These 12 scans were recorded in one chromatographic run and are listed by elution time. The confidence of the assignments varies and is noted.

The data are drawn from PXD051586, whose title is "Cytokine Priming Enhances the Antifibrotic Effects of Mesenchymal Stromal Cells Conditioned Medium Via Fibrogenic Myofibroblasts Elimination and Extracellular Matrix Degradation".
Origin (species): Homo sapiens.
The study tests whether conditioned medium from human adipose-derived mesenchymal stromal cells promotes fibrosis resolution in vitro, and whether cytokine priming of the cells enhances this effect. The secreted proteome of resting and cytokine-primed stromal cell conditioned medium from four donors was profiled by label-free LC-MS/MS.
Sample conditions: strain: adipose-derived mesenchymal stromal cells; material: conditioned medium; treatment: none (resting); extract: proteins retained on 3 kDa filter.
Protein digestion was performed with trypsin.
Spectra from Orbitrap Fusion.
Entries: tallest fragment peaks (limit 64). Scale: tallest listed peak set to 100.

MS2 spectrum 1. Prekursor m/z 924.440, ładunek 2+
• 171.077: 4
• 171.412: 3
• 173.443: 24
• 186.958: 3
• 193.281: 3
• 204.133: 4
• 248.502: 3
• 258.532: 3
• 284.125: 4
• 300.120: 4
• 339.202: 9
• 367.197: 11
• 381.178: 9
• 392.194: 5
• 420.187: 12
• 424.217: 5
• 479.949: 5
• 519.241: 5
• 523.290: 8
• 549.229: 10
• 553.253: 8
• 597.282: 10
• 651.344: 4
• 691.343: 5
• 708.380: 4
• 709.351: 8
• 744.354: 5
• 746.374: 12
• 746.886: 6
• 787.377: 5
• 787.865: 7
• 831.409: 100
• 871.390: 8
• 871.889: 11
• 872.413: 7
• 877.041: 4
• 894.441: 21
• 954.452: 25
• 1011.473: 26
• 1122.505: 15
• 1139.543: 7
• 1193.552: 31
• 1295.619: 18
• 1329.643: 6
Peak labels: y2 +GK (204.133) | y5 +GEE (519.241) | y8 +GPA (744.354) | y10 +PP(ox) (954.452) | y11 +G (1011.473) | y12 +Q (1139.543) | y14 +GV (1295.619) | y16^2 +PV (746.374) | y18^2 +P(ox)G (831.409) | b3 +GEP(ox) (300.120) | b8 (709.351) | b10 +QG (894.441) | b15 (1329.643) | y12-NH3 (1122.505) | b8-H2O (691.343) | internal P(ox)G (171.077) | internal P(ox)GPV (367.197) | internal P(ox)GPVG (424.217) | internal P(ox)GPVGV (523.290)
Suggested sequence: GEP(ox)GPVGVQGPP(ox)GPAGEEGK [speculative, 35%] / something unlisted [fair, 65%]

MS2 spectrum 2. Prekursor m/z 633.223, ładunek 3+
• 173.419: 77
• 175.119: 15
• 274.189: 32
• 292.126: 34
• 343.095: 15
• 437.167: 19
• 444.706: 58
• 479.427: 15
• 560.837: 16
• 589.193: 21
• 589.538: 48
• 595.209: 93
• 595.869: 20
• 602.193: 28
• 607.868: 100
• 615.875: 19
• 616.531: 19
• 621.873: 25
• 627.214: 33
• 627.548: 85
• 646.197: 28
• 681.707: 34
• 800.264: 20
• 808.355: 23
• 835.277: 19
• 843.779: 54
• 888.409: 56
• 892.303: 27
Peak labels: y3 +C(cm)EK (437.167) | y7 (808.355) | y13^2 (800.264) | y14^2 +S (843.779) | y15^2 +P (892.303) | y15^3 (595.209) | y14-NH3^2 (835.277) | parent-H2O^3 (627.214) | parent-NH3^3 (627.548)
Suggested sequence: NPSNC(cm)YGEESNAVC(cm)EK + a calcium ion in place of two protons (+37.947 Da) (site open) [tentative, 40%] / something unlisted [tentative, 60%]

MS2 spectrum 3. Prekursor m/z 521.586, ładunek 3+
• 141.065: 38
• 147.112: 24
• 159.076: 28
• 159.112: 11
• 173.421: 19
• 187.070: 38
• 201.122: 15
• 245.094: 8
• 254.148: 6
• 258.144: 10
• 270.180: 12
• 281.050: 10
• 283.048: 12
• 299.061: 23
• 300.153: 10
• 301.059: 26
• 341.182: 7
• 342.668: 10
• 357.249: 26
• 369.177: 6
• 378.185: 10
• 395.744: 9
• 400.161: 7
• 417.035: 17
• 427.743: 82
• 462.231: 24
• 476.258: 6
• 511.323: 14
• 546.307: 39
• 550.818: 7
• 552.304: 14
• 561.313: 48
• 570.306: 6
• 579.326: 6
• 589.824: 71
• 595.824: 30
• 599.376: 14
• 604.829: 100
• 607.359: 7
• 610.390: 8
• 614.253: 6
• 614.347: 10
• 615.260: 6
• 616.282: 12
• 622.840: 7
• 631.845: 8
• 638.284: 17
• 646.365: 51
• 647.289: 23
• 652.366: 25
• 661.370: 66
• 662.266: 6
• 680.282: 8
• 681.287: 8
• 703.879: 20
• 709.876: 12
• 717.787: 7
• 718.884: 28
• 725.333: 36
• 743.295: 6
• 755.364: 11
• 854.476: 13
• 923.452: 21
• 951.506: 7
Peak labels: y1 +K (147.112) | y5 (599.376) | y10^2 (647.289) | y11^2 +K(fo) (725.333) | b2 +LK(fo) (270.180) | y2-H2O (258.144) | y10-H2O^2 (638.284)
Suggested sequence: LK(fo)EC(cm)C(cm)DKPLLEK [tentative, 40%] / something unlisted [tentative, 60%]

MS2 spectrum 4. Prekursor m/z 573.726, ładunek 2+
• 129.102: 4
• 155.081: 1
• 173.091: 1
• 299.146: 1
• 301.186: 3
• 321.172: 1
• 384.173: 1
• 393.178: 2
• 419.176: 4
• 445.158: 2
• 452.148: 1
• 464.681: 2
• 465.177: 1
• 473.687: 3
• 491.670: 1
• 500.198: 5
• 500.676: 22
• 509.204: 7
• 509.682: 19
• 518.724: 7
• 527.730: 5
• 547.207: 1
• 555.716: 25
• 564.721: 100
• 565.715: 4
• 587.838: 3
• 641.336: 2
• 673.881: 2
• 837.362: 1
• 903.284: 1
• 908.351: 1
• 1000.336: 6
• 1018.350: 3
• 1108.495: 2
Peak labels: no assignments
Suggested sequence: no reliable match

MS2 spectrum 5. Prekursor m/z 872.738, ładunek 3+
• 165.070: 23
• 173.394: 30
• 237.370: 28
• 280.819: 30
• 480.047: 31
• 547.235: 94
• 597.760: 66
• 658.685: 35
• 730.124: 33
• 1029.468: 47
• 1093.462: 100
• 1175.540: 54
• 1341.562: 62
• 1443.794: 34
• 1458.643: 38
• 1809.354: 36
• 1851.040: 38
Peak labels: y10 (1093.462) | y10^2 (547.235) | y11^2 +T (597.760) | y10-CH4SO (1029.468)
Suggested sequence: VEKPTADAEAYVFTPNM(ox)IC(cm)AGGEK with an M+1 precursor [tentative, 50%] / VEKPTADAEAYVFTP(ox)NMIC(cm)AGGEK with an M+1 precursor [speculative, 5%] / something unlisted [tentative, 45%]
The fragments leave the site open.

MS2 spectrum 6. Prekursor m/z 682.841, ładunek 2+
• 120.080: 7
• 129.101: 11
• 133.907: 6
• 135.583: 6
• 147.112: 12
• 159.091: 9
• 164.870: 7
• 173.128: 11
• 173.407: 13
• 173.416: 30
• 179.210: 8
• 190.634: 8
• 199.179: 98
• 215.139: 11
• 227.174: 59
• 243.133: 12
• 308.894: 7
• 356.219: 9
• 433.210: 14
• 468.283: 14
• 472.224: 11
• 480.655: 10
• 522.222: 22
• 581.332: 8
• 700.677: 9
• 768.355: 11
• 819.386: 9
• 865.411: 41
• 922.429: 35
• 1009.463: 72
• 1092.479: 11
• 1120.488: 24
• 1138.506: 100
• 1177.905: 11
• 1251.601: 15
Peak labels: y1 +K (147.112) | y4 +S(fo)C(cm)V (522.222) | y6 +FV (768.355) | y7 +P (865.411) | y7^2 (433.210) | y8 +G (922.429) | y9 +S (1009.463) | y10 +E (1138.506) | y11 +L (1251.601) | b2 +IL (227.174) | b3 +E (356.219) | y1-H2O (129.101) | y10-H2O (1120.488) | a2 (199.179) | internal LE-CO (215.139) | internal LE (243.133) | F immonium (120.080)
Suggested sequence: ILESGPFVS(fo)C(cm)VK [good, 90%]
PTMs: formylation on S9 and carboxymethylation on C10
Calculated mass: 1363.6694 Da
Bonds covered: 8 of 11
Protein match: Serotransferrin (TF, Q29443)
Order not shown by the fragments: F7-V8, S9-V11

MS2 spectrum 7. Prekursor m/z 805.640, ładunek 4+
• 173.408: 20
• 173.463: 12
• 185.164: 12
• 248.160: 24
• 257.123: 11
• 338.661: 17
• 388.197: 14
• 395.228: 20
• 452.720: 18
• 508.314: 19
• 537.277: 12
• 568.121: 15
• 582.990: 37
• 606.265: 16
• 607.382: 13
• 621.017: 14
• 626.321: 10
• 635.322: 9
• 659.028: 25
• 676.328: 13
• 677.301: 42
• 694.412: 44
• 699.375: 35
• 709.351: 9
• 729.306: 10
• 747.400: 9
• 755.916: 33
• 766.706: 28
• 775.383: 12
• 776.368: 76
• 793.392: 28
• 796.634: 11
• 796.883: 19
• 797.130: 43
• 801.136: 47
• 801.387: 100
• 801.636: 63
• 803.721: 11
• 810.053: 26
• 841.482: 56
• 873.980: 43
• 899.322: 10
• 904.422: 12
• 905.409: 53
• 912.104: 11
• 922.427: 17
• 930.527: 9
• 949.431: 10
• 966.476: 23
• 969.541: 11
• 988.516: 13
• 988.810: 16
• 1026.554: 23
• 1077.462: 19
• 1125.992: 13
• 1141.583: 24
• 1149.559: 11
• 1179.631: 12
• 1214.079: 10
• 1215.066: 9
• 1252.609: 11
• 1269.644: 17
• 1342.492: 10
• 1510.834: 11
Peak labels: y2 +TK (248.160) | y3 +F (395.228) | y4 +L (508.314) | y5 +V (607.382) | y6 +S (694.412) | y7 +F (841.482) | y8 +Q (969.541) | y9 +G (1026.554) | y10 +D (1141.583) | y11 +Q (1269.644) | y11^2 (635.322) | y12^2 +K (699.375) | y13 +L (1510.834) | y13^2 (755.916) | y15^2 +HV (873.980) | y15^3 (582.990) | y16^2 +I (930.527) | y17^3 +D (659.028) | y18^3 +C(triox) (709.351) | y20^2 +GD (1149.559) | y20^3 (766.706) | y21^2 +E (1214.079) | y24^3 +HAV (912.104) | b2 +QQ (257.123) | b7 (793.392) | b8 +E (922.427) | b20^2 (1125.992) | y11-NH3 (1252.609) | y11-H2O^2 (626.321) | y13-NH3^2 (747.400) | b5-NH3 (606.265) | b6-NH3 (677.301) | b6-H2O^2 (338.661) | b7-H2O (775.383) | b7-NH3 (776.368) | b7-H2O^2 (388.197) | b8-H2O (904.422) | b8-NH3 (905.409) | b8-H2O^2 (452.720) | b10-NH3 (1077.462) | b12-H2O (1342.492) | parent-H2O^4 (801.136) | parent-NH3^4 (801.387) | parent-NH3^4 M+1 (801.636)
Suggested sequence: QQTQHAVEGDC(triox)DIHVLKQDGQFSVLFTK [good, 85%] / something unlisted [speculative, 15%]
PTMs: trioxidation on C11
Calculated mass: 3218.5302 Da
Bonds covered: 20 of 27
Protein match: Alpha-2-HS-glycoprotein (AHSG, P12763)
Order not shown by the fragments: T3-Q4, H5-V7, G9-D10, H14-V15, T27-K28

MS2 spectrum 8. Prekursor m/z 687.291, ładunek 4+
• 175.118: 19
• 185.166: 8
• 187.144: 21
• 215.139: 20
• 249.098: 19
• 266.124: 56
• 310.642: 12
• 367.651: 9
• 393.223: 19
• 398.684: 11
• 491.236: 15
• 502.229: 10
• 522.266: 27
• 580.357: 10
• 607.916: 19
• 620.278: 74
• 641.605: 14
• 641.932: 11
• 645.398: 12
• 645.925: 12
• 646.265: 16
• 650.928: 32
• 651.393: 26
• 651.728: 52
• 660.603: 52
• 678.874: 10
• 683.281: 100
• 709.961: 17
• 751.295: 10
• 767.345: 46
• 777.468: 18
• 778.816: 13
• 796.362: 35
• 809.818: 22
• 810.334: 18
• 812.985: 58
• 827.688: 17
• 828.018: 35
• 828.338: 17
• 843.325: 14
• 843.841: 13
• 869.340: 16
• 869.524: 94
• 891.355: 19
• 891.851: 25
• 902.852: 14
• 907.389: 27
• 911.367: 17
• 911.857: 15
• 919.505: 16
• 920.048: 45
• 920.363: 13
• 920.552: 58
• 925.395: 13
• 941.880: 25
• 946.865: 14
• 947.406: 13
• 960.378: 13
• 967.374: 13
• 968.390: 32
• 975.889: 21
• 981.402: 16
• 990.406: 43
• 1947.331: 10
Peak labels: y1 +R (175.118) | y3 +AF (393.223) | y4 +E (522.266) | y5 +C(cm) (683.281) | y6 +I (796.362) | y6^2 (398.684) | y7 +E (925.395) | y13^2 (809.818) | y14^2 +Y (891.355) | y15^2 +T (941.880) | y16^2 +P (990.406) | b2 +HQ (266.124) | b4 +PQ (491.236) | b5 +E (620.278) | b5^2 (310.642) | b6 +F (767.345) | b15^2 (911.367) | b16^2 +E (975.889) | y7-H2O (907.389) | y16-H2O^2 (981.402) | b2-NH3 (249.098) | b15-NH3^2 (902.852) | b16-NH3^2 (967.374) | internal PQEF (502.229) | y14^2 M+1 (891.851)
Suggested sequence: HQPQEFPTYVEPTNDEIC(cm)EAFR with a calcium ion in place of two protons (+37.947 Da); the site is not settled [good, 90%]

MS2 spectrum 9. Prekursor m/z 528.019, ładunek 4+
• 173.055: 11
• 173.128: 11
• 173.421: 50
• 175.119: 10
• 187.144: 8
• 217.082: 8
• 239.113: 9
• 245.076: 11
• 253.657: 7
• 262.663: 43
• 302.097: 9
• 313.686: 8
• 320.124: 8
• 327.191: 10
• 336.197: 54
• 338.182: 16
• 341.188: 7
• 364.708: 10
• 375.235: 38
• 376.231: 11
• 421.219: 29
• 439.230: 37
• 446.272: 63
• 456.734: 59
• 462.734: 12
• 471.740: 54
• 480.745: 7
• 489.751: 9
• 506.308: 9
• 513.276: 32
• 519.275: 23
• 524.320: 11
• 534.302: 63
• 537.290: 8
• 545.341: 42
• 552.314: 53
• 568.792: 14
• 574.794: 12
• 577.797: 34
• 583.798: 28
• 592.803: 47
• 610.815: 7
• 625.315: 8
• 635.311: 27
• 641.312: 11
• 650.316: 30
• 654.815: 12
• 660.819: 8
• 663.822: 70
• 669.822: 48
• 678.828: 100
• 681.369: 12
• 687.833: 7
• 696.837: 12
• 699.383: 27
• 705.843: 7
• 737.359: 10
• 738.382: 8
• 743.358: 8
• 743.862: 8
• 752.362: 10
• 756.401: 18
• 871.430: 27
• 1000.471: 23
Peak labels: y1 +R (175.119) | y3 +SL (375.235) | y4 +A (446.272) | y5 +V (545.341) | y11^2 (705.843) | b3 +SLH (338.182) | b4 +T (439.230) | b5 +L (552.314) | b6 +F (699.383) | b7 +G (756.401) | b8 +D (871.430) | b9 +E (1000.471) | y7-H2O^2 (489.751) | y9-H2O^2 (610.815) | y11-H2O^2 (696.837) | b4-H2O (421.219) | b5-H2O (534.302) | b6-H2O (681.369) | b6-H2O^2 (341.188) | a2 (173.128) | a5 (524.320) | internal GDE (302.097) | internal FGD (320.124)
Suggested sequence: SLHTLFGDELC(cm)K(hex)VASLR [good, 90%]
PTMs: carboxymethylation on C11 and a hexose on K12
Calculated mass: 2108.0460 Da
Bonds covered: 11 of 16
Protein match: Albumin (ALB, P02769)
Order not shown by the fragments: S1-H3, L10-K12, S15-L16

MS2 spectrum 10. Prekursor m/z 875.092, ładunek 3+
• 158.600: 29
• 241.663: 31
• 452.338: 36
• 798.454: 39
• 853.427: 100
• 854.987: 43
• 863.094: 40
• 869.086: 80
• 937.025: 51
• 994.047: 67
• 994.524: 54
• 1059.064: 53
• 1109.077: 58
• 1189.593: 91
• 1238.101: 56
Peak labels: y13^2 (798.454) | y14^2 +L (854.987) | y16^2 +DY (994.047) | y18^2 +TE (1109.077) | y19^2 +C(cm) (1189.593) | y20^2 +P (1238.101) | parent-CH4SO^3 (853.427) | parent-NH3^3 (869.086)
Suggested sequence: M(ox)PC(cm)TEDYLSLILNRLC(cm)VLHEK with an M+1 precursor [tentative, 60%] / MP(ox)C(cm)TEDYLSLILNRLC(cm)VLHEK with an M+1 precursor [speculative, 25%]
The fragments leave the site open.
Protein match: Albumin (ALB, P02769)

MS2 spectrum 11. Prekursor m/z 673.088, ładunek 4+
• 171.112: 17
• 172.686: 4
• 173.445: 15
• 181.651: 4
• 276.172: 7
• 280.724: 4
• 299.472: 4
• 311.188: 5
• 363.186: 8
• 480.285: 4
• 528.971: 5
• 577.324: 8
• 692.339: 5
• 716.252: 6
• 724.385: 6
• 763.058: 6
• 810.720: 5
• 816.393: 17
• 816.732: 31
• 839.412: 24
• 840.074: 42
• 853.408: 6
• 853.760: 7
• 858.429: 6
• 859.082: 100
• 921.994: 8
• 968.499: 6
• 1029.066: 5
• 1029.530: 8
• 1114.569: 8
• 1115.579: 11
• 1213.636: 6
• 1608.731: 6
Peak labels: y3 +SEK (363.186) | y5 +TI (577.324) | y6 +D (692.339) | y7 +F (839.412) | y9 +FK (1114.569) | y10 +V (1213.636) | y15^2 (921.994) | y17^2 +TL (1029.066) | y18^3 +N (724.385) | y20^3 +C(cm)N(deam) (816.393) | y21^3 +A (840.074) | y22^3 +G (859.082) | b2 +LG (171.112) | b7-NH3 (716.252) | y20^3 M+1 (816.732) | y9 M+1 (1115.579)
Suggested sequence: LGAC(cm)N(deam)NTLKQLMEVFKFDTISEK with an M+1 precursor [tentative, 40%] / LGAC(cm)NN(deam)TLKQLMEVFKFDTISEK with an M+1 precursor [speculative, 25%] / LGAC(cm)NNTLKQ(deam)LMEVFKFDTISEK with an M+1 precursor [speculative, 20%]
Protein match: Antithrombin-III (SERPINC1, P41361)

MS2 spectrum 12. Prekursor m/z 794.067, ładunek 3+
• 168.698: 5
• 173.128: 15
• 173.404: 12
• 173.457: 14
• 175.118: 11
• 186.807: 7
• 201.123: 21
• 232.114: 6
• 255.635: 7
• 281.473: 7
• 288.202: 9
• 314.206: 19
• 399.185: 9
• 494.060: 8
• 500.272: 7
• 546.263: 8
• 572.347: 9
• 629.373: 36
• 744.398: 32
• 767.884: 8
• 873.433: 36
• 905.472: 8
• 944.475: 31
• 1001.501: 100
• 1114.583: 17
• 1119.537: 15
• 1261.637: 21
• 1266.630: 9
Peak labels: y1 +R (175.118) | y2 +L (288.202) | y5 +GQV (572.347) | y6 +G (629.373) | y7 +D (744.398) | y8 +E (873.433) | y9 +A (944.475) | y10 +G (1001.501) | y11 +L (1114.583) | y12 +F (1261.637) | b2 +SL (201.123) | b3 +L (314.206) | b10 (1119.537) | a2 (173.128) | internal PSVD (399.185)
Suggested sequence: SLLC(cm)PSVDFVFLGAEDGGQVLR [firm, 99%]
PTMs: carboxymethylation on C4
Calculated mass: 2379.1780 Da
Bonds covered: 12 of 21
Protein match: Alpha-2-macroglobulin (A2M, Q7SIH1)
Termini: one end was not made by the enzyme
Order not shown by the fragments: S1-L2, C4-V10, G18-V20